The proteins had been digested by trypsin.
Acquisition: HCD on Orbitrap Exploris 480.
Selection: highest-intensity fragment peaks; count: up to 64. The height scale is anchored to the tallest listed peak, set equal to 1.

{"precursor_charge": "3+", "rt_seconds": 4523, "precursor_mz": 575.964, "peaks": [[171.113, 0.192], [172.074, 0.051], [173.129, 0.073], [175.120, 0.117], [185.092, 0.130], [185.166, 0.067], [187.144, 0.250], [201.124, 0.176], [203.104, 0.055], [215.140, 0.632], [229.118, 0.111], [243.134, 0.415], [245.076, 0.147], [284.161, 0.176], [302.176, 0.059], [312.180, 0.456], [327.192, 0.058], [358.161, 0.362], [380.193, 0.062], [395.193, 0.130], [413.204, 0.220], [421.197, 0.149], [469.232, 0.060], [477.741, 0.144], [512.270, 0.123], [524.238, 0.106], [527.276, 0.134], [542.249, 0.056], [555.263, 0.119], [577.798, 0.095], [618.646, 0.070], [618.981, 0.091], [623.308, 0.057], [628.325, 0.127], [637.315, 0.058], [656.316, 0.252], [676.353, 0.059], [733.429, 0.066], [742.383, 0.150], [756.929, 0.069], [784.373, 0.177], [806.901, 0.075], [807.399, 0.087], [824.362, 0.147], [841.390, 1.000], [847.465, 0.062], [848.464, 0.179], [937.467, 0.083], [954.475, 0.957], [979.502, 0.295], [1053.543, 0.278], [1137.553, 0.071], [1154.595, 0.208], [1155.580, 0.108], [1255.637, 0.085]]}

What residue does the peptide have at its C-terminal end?
R (arginine).

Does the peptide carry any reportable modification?
Negative.

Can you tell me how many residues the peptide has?
15 residues in total.

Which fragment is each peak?
841.390: y7
954.475: y8
215.140: a2
312.180: y2
243.134: b2
358.161: b3
1053.543: y9
656.316: y5
1154.595: y10
171.113: internal LG
784.373: y6
201.124: internal TV
742.383: y13^2
421.197: y7^2
824.362: y7-17
245.076: internal ED
477.741: y8^2
527.276: y9^2
185.092: internal TT-18
628.325: y11^2
555.263: y4
175.120: y1
229.118: internal DL
577.798: y10^2
807.399: y14^2 M+1
1255.637: y11
806.901: y14^2
173.129: internal TV-28
1137.553: y10-17
469.232: y8-17^2
676.353: y12-17^2
203.104: internal TT

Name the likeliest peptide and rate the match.
IEDLTTVLGQTQDHR
Chance of being right: 99%

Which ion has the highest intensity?
The m/z 841.390 peak is y7, meaning the last 7 residues (GQTQDHR), charge 1+.

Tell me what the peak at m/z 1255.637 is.
Ion: y11. m/z: 1255.637. Corresponds to the last 11 residues (TTVLGQTQDHR), charge 1+.